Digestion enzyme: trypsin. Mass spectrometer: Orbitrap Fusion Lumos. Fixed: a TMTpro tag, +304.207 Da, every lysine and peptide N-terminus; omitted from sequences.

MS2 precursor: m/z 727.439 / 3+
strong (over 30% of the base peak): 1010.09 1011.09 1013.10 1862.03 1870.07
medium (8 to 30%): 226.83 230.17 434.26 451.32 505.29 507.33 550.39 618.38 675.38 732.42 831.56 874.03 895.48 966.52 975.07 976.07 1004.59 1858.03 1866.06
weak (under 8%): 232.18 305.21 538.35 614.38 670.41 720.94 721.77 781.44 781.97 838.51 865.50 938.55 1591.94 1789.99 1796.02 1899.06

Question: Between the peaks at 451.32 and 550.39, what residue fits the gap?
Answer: A residue mass of 99.07, that of valine (V), matches the observed gap of 99.07.

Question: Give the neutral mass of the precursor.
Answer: A neutral mass of 2179.295 Da follows from (m/z − 1.00728) × 3.

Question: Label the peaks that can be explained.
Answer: intact tag = 305.21 | b1 = 434.26 | y1 = 451.32 | b2 = 505.29 | y2 = 550.39 | b3 = 618.38 | b9²⁺ = 675.38 | prec-NH3³⁺ = 721.77 | b4 = 732.42 | y11²⁺ = 781.97 | y5 = 831.56 | y12²⁺ = 838.51 | b13²⁺ = 865.50 | y13²⁺ = 874.03 | b5 = 895.48 | b6 = 966.52

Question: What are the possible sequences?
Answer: EALNYAINRPALVK, 0.99

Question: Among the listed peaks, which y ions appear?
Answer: y1, y2, y5, y11, y12 and y13.

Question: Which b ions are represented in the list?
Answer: b1, b2, b3, b4, b5, b6, b9 and b13.